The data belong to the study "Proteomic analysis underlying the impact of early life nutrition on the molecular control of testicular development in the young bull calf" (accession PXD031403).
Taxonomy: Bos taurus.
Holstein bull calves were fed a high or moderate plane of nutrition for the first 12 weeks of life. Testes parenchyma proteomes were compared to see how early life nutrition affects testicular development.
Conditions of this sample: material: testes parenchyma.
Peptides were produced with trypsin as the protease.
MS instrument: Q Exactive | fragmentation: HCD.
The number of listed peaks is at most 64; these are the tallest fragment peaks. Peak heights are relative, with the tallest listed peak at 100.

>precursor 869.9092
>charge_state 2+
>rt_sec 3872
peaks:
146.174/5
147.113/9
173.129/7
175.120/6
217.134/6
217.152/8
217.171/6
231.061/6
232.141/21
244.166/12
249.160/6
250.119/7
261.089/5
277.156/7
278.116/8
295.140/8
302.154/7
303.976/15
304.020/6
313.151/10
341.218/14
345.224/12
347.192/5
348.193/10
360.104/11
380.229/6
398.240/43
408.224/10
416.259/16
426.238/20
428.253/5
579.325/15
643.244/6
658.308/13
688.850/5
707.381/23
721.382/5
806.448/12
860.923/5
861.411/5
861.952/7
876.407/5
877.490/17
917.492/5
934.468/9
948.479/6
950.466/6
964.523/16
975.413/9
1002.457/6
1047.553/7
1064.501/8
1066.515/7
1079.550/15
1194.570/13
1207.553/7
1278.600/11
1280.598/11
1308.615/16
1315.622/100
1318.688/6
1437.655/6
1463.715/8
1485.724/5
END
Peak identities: 175.120 = y(1) +R, 232.141 = y(2) +G, 345.224 = y(3) +I, 416.259 = y(4) +A, 579.325 = y(5) +Y, 707.381 = y(6) +Q, 806.448 = y(7) +V, 877.490 = y(8) +A, 964.523 = y(9) +S, 1079.550 = y(10) +D, 1194.570 = y(11) +D, 1308.615 = y(12) +N, 1437.655 = y(13) +E, 302.154 = b(3) +LGM, 643.244 = b(6)-NH3, 348.193 = YAI internal
Putative peptide: LGMENDDSAVQYAIGR
Match confidence: almost certain
PTMs: none; Monoisotopic mass: 1737.7992 Da; Precursor error: +2.7 ppm; Share of listed intensity explained: 30%; Cleavages seen: 13 of 15; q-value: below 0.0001; From protein: Cleavage stimulation factor subunit 1 (CSTF1, A0JN63); Location: 56-71; Species: Bos taurus; Order taken from the database: L1-M3